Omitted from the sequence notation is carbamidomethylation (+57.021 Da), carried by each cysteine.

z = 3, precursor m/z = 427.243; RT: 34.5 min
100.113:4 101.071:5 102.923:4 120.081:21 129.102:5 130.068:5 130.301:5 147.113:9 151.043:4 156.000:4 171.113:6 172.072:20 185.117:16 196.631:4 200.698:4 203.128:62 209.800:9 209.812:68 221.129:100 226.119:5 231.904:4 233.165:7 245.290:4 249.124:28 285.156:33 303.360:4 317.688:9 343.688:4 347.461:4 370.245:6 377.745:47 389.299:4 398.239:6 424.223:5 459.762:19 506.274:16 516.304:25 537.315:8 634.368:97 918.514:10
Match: TFIGNLPAYRK
ID confidence: near certain
Calculated monoisotopic mass: 1278.7085 Da
Bonds covered: 5 of 10
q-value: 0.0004
Measured neutral mass: 1278.707 Da
Residues the ladder does not order: T1-F2, G4-L6, A8-R10
Peaks accounted for: 221.129 (a2), 634.368 (y5), 285.156 (internal-IGN), 249.124 (b2), 516.304 (y9++), 120.081 (immonium F), 172.072 (internal-GN), 459.762 (y8++), 918.514 (y8), 317.688 (y5++), 147.113 (y1), 537.315 (y4), 171.113 (internal-IG), 398.239 (internal-IGNL), 129.102 (y1-H2O)

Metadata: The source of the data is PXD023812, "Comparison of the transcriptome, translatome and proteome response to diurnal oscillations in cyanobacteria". Source species: Synechocystis sp. PCC 6803 substr. GT-I. Recorded for this sample: strain: PCC 6803 substrain GT-I; material: cells; medium: BG-11; setting: turbidostat photobioreactor, artificial day-night light regime, 7% CO2. enzyme=trypsin. Mass spectrometer Q Exactive HF, fragmentation HCD.